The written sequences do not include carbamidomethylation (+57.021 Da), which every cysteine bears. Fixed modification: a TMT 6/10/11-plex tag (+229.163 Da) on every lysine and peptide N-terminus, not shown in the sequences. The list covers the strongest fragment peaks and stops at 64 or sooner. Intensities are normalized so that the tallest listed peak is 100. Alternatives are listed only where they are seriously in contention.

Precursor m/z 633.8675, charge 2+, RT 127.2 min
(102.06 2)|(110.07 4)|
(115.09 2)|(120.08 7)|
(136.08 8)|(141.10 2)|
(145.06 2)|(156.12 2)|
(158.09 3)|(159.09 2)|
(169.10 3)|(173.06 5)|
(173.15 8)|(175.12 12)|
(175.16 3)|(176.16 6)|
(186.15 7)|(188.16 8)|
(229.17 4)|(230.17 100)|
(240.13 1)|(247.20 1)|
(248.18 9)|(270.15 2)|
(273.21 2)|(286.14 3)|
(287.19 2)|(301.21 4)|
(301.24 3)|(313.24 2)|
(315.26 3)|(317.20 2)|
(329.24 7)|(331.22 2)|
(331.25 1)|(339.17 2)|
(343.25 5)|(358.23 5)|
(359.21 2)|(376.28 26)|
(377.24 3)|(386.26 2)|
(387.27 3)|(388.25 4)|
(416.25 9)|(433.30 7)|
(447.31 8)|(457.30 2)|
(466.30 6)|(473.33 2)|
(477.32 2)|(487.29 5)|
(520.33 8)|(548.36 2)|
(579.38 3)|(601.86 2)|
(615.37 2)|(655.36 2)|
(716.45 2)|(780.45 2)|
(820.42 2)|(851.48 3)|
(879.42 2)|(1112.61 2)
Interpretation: WAFGEAK (85%)
Elemental formula: C55[13C]8H93N11[15N]2O14 | Calculated monoisotopic mass: 1265.7174 Da | Mass error: +2.4 ppm | Explained intensity: 48% | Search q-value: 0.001 | Precursor neutral mass: 1265.720 Da | Order not fixed by the main ion series: F3-E5
Labelled peaks:
E immonium 102.06
F immonium 120.08
W immonium 159.09
whole tag 230.17
y1 376.28
a1 388.25
b1 416.25
y2 447.31
b2 487.29
y4-H2O 615.37
y5 780.45
b5 820.42
y6 851.48

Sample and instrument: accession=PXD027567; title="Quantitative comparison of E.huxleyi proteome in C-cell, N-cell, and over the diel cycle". Source organism: Emiliania huxleyi. Digested with trypsin. Fragmentation was carried out by HCD, with Q Exactive HF as the instrument.